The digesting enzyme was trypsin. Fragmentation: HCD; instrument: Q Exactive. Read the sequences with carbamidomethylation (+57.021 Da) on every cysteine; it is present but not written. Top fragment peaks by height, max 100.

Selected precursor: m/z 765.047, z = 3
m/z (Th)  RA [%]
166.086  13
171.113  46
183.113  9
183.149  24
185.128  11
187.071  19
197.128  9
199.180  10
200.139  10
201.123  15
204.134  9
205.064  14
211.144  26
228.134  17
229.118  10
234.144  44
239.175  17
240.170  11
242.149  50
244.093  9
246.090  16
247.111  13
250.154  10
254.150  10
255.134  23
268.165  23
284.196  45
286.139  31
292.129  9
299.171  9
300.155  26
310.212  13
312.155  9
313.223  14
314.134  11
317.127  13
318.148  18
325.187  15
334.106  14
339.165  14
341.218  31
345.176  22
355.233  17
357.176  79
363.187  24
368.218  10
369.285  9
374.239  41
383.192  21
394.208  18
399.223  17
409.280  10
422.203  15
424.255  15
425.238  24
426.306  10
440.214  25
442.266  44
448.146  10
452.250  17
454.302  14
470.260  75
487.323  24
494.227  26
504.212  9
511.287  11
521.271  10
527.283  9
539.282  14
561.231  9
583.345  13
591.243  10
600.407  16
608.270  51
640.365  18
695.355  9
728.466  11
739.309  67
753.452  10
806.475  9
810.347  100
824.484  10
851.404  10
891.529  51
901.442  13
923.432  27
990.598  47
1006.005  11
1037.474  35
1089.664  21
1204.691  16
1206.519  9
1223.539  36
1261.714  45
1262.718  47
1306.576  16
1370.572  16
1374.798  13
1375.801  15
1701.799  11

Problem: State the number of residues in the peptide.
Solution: It has 22 residues.

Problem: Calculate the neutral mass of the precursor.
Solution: Evaluating 3 × (m/z − 1.00728) gives 2292.119 Da.

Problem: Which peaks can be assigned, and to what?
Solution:
810.35,y7
357.18,b4
470.26,b5
739.31,y6
608.27,y5
242.15,int(GLA)
284.20,int(IGL)
442.27,a5
234.14,y2
1223.54,y11
1037.47,y9
341.22,int(GLIG)
286.14,int(DIG)
923.43,y8
300.16,b3
494.23,y4
363.19,y3
345.18,y3-H2O
187.07,b2
640.37,b7
318.15,int(AVM(+15.99))
452.25,b5-H2O
355.23,int(IGLA)
399.22,int(DIGL)
1306.58,y12-CH4SO
1370.57,y12
339.17,b4-H2O
334.11,int(M(+15.99)GE)
583.35,b6
317.13,int(AMN)
448.15,int(M(+15.99)GEN)
591.24,y5-NH3
824.48,b9
753.45,b8
1206.52,y11-NH3
299.17,int(NLA)
806.48,b9-H2O

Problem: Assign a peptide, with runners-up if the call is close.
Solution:
#1 ADIGLIGLAVM(+15.99)GENLAMNMESK: 0.99